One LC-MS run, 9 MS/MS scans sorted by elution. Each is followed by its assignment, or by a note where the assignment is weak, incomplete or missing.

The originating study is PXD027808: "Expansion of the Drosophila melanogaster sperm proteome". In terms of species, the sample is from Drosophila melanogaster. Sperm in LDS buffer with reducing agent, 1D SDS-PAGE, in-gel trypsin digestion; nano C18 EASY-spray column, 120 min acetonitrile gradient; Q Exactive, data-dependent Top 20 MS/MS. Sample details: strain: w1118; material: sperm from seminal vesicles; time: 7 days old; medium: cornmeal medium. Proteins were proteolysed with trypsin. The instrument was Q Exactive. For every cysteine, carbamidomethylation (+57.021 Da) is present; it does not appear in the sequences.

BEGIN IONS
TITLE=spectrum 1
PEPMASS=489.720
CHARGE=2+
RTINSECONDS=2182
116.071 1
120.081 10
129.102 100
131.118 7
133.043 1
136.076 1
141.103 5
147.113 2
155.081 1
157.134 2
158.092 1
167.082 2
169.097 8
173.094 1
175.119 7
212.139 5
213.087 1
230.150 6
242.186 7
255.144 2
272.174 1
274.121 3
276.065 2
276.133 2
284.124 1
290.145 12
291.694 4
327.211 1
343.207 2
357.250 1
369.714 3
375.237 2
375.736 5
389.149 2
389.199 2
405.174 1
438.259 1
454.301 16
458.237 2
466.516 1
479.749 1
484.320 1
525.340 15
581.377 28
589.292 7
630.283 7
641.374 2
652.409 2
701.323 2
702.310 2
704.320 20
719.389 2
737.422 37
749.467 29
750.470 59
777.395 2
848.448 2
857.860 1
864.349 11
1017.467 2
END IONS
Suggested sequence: ICDAIDDR with an M+1 precursor
Match probability: 90%
Molecular formula: C38H64N12O16S
Explained intensity: 14%
Backbone bonds with an ion: 6 of 7
Labelled peaks: 133.043 -> C(cam) immonium, 158.092 -> y1-NH3, 175.119 -> y1, 274.121 -> b2, 290.145 -> y2, 389.149 -> b3, 405.174 -> y3, 589.292 -> y5, 704.320 -> y6, 864.349 -> y7

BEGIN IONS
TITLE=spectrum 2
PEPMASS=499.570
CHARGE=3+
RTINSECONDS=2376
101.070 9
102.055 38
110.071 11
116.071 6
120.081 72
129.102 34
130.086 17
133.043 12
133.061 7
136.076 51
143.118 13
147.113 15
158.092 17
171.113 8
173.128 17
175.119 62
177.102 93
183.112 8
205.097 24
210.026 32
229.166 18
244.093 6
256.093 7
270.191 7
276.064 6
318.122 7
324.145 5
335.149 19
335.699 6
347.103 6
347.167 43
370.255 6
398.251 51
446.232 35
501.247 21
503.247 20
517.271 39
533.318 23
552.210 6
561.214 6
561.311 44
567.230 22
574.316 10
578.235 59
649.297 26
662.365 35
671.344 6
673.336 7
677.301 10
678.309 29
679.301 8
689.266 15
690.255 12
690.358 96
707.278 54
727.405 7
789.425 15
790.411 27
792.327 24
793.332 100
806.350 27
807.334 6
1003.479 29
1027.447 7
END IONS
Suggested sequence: RIQYEVENECR with an M+1 precursor
Match probability: 99%
Molecular formula: C61H98N20O22S
Explained intensity: 43%
Backbone bonds with an ion: 8 of 10
Labelled peaks: 101.070 -> Q immonium, 102.055 -> E immonium, 133.043 -> C(cam) immonium, 136.076 -> Y immonium, 158.092 -> y1-NH3, 175.119 -> y1, 270.191 -> b2, 318.122 -> y2-NH3, 335.149 -> y2, 370.255 -> a3, 398.251 -> b3, 533.318 -> a4, 561.311 -> b4, 578.235 -> y4, 662.365 -> a5, 673.336 -> b5-NH3, 689.266 -> y5-H2O, 690.255 -> y5-NH3, 690.358 -> b5, 707.278 -> y5, 789.425 -> b6, 806.350 -> y6

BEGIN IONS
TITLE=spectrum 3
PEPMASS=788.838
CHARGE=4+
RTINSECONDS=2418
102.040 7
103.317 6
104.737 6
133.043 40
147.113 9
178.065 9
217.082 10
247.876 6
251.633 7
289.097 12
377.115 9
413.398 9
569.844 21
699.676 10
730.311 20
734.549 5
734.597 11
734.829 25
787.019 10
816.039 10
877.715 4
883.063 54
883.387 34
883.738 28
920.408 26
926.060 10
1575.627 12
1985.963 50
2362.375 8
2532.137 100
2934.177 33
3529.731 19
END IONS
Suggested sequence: TDCQDSSDEQNCAADSNDRRPNQLNLK with an M+1 precursor
Match probability: 35%
Alternative assignments: TDCQDSSDEQN[+0.9840]CAADSNDRRPNQLNLK [25%]; TDCQDSSDEQNCAADSN[+0.9840]DRRPNQLNLK [15%]; TDCQ[+0.9840]DSSDEQNCAADSNDRRPNQLNLK [5%]
The extra dalton could be deamidation or an isotope peak.
Labelled peaks for the leading candidate: 133.043 -> C(cam) immonium, 147.113 -> y1, 217.082 -> b2, 289.097 -> internal CQ, 377.115 -> b3, 569.844 -> y9 2+, 883.063 -> y23 3+, 1985.963 -> y17, 2532.137 -> y22

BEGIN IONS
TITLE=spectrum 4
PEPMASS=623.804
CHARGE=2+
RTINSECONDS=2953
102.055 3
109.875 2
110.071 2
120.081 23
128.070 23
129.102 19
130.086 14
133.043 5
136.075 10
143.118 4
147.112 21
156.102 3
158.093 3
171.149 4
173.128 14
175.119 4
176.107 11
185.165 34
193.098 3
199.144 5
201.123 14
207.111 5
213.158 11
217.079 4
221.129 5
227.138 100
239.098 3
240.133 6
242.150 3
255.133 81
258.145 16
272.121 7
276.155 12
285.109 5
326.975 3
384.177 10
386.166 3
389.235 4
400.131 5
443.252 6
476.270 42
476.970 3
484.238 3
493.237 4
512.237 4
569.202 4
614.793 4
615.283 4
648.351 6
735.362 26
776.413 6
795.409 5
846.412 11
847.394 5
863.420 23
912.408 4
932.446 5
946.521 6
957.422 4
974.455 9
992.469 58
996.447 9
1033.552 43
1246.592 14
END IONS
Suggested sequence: [+26.0157]-VEEQCVSLEK
Match probability: 80%
Labelled peaks: 102.055 -> E immonium, 129.102 -> y1-H2O, 130.086 -> y1-NH3, 133.043 -> C(cam) immonium, 147.112 -> y1, 173.128 -> internal SL-CO, 201.123 -> internal SL, 227.138 -> a2, 255.133 -> b2, 258.145 -> y2-H2O, 276.155 -> y2, 384.177 -> b3, 389.235 -> y3, 476.270 -> y4, 484.238 -> a4, 512.237 -> b4, 614.793 -> precursor-H2O 2+, 615.283 -> precursor-NH3 2+, 735.362 -> y6, 846.412 -> y7-NH3, 863.420 -> y7, 974.455 -> y8-H2O, 992.469 -> y8, 1246.592 -> precursor

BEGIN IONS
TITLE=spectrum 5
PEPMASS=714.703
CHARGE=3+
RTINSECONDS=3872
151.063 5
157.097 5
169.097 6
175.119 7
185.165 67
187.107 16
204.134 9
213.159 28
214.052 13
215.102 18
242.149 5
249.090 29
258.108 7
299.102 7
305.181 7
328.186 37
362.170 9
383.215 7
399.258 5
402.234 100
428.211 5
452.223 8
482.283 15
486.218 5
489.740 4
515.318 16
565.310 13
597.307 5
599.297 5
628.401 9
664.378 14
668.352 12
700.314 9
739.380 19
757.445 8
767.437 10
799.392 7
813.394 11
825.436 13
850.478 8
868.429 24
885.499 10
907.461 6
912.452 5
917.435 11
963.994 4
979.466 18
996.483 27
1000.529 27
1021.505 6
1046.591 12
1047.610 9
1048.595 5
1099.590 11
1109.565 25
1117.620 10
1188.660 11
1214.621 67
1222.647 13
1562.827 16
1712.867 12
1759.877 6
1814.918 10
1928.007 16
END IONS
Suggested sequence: VDLTDGNTHAAPVSVVLYNR with an M+1 precursor
Match probability: 99%
Molecular formula: C93H149N27O31
Explained intensity: 22%
Backbone bonds with an ion: 12 of 19
Labelled peaks: 175.119 -> y1, 187.107 -> a2, 215.102 -> b2, 328.186 -> b3, 399.258 -> internal SVVL, 452.223 -> y3, 565.310 -> y4, 664.378 -> y5, 739.380 -> b15 2+, 850.478 -> y7, 907.461 -> y17 2+, 963.994 -> y18 2+, 1021.505 -> y19 2+, 1046.591 -> y9, 1117.620 -> y10, 1188.660 -> y11, 1712.867 -> y16

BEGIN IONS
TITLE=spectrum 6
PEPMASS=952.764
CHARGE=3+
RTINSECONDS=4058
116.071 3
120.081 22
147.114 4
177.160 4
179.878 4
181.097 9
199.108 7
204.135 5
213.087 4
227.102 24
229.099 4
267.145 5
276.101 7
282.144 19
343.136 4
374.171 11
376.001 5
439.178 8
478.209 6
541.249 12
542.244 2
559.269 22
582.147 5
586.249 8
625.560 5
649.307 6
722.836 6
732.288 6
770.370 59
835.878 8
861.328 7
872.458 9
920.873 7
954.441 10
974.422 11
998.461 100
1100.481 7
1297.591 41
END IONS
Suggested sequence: ISVCEQQEPDPEFPTTPMPNPEEGK
Match probability: 90%
Molecular formula: C122H186N30O45S2
Explained intensity: 77%
Backbone bonds with an ion: 9 of 24
Labelled peaks: 120.081 -> F immonium, 147.114 -> y1, 181.097 -> internal PT-H2O, 199.108 -> internal PT, 204.135 -> y2, 213.087 -> internal PD, 227.102 -> internal EP, 229.099 -> internal PM, 374.171 -> internal PEF, 439.178 -> internal EPDP, 541.249 -> y10-H2O 2+, 542.244 -> y5-NH3, 559.269 -> y5, 586.249 -> internal PDPEF, 649.307 -> y12 2+, 722.836 -> y13 2+, 770.370 -> y7, 835.878 -> y15 2+, 974.422 -> b8, 998.461 -> y9, 1297.591 -> y12

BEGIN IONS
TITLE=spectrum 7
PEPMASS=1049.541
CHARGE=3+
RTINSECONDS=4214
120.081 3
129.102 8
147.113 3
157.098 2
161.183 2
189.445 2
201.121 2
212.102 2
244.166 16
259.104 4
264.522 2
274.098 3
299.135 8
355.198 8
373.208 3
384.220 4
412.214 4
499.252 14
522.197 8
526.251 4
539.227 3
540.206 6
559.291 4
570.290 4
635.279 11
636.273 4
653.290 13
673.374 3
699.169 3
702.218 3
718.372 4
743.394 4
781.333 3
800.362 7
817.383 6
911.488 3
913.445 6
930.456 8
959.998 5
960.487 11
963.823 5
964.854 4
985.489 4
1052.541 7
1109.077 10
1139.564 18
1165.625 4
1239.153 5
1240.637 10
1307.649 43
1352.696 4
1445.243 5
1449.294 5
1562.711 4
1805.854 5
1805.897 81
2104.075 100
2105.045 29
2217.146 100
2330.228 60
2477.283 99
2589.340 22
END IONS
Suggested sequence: GSNPSNLFIIGQLPSEGKPAPGNQGP[+15.9949]SIEPK
Match probability: 70%
Labelled peaks: 120.081 -> F immonium, 129.102 -> y1-H2O, 147.113 -> y1, 201.121 -> internal SI, 212.102 -> internal NP, 244.166 -> y2, 259.104 -> b3, 299.135 -> internal SNP, 355.198 -> y3-H2O, 373.208 -> y3, 499.252 -> internal PSEGK, 539.227 -> b6-H2O, 540.206 -> b6-NH3, 559.291 -> internal PSNLF, 570.290 -> y11 2+, 653.290 -> b7-NH3, 718.372 -> y14 2+, 743.394 -> y7, 800.362 -> b8-NH3, 817.383 -> b8, 911.488 -> b18-H2O 2+, 913.445 -> b9-NH3, 930.456 -> b9, 959.998 -> y19 2+, 960.487 -> b19-NH3 2+, 985.489 -> y9, 1052.541 -> y21 2+, 1109.077 -> y22 2+, 1139.564 -> y11, 1165.625 -> y23 2+, 1239.153 -> y24 2+, 1307.649 -> y13, 1352.696 -> y26 2+, 1805.897 -> y18, 2104.075 -> y21, 2217.146 -> y22, 2330.228 -> y23, 2477.283 -> y24

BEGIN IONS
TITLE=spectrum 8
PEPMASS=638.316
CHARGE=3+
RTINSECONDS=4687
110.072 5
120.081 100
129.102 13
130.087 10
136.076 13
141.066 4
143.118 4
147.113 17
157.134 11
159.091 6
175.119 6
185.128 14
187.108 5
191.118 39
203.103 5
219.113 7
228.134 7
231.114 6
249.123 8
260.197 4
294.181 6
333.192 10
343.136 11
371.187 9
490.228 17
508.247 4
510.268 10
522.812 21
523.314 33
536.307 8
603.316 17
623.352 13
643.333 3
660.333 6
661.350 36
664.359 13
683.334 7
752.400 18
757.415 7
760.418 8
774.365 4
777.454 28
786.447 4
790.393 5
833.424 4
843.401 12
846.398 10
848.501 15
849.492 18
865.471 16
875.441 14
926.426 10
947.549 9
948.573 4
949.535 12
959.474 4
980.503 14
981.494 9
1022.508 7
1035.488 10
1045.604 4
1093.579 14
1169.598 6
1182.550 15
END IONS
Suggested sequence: EFLGGVGTEFDVGNTELK with an M+1 precursor
Match probability: 90%
Molecular formula: C85H130N20O30
Explained intensity: 32%
Backbone bonds with an ion: 9 of 17
Labelled peaks: 120.081 -> F immonium, 129.102 -> y1-H2O, 130.087 -> y1-NH3, 147.113 -> y1, 228.134 -> internal LGG, 249.123 -> a2, 260.197 -> y2, 508.247 -> y15 3+, 603.316 -> b6, 643.333 -> y6-H2O, 660.333 -> b7, 661.350 -> y6, 760.418 -> y7, 875.441 -> y8, 1022.508 -> y9

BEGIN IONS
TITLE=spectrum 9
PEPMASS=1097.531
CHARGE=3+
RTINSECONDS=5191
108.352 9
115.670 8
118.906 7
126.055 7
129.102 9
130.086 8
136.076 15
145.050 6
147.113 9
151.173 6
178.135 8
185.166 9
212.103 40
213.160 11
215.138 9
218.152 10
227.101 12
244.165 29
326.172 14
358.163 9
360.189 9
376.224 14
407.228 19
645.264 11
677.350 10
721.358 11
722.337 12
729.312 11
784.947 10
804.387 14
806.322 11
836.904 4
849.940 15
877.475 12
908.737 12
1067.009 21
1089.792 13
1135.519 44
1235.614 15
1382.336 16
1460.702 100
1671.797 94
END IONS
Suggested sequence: LTEGDELSLTCVGSGVPNPEVEWVNEM[+15.9949]ALK with an M+1 precursor
Match probability: 60%
Labelled peaks: 129.102 -> y1-H2O, 130.086 -> y1-NH3, 147.113 -> y1, 215.138 -> b2, 326.172 -> b3-H2O, 645.264 -> b6, 721.358 -> y6, 722.337 -> y12-NH3 2+, 1460.702 -> y12, 1671.797 -> y14